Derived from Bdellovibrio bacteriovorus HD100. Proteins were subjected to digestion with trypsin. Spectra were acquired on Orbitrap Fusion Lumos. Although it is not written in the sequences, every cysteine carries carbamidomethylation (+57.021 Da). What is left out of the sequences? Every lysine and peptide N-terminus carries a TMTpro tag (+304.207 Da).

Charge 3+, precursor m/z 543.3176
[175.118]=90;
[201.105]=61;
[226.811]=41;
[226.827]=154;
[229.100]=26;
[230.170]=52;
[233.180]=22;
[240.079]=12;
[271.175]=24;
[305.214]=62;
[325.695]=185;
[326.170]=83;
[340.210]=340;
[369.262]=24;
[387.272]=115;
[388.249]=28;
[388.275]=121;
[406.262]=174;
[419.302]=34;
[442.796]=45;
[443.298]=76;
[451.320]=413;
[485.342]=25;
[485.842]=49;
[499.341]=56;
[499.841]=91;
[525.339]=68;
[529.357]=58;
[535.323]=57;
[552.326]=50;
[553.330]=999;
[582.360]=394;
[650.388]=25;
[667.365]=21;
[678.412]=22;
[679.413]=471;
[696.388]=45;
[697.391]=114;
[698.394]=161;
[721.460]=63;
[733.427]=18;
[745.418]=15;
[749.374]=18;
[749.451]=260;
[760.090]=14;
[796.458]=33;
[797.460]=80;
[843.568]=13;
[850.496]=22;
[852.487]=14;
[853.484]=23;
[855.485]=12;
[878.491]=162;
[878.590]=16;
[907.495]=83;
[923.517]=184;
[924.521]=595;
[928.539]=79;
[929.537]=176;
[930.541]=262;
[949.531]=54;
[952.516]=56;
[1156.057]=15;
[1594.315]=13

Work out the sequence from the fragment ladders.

Given a precursor m/z of 543.3176 and a charge of 3+, the neutral mass equals 1626.931 Da.

y series, reading in from the C-terminus, initial value water plus a proton (19.018):
y1 451.320: +432.302 = K(+304.21)
y2 582.360: +131.040 = M
y3 679.413: +97.053 = P
Last y -> MH+ (whole peptide): 948.53 = a gap of unknown composition

Series: b; read from: N-terminus; start: a proton (1.007):
b1 406.262: +405.255 = T with the terminal +304.21
b2 553.330: +147.068 = F
b3 650.388: +97.058 = P
b4 749.451: +99.063 = V
b5 878.491: +129.040 = E
b6 949.531: +71.040 = A
The last b ion falls 660.40 short of MH+ minus water, which corresponds to a gap of unknown composition

The spectrum matches TFPVEAPMK, whose calculated mass is 1626.930 Da.

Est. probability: 99%
Peaks accounted for: 553.33: b2, 679.41: y3, 451.32: y1, 582.36: y2, 340.21: y3 2+, 749.45: b4, 406.26: b1, 878.49: b5, 326.17: internal PVE, 525.34: a2, 721.46: a4, 305.21: whole tag, 201.11: internal PM-CO, 535.32: b2-H2O, 949.53: b6, 229.10: internal PM, 650.39: b3, 850.50: a5, 733.43: y4-NH3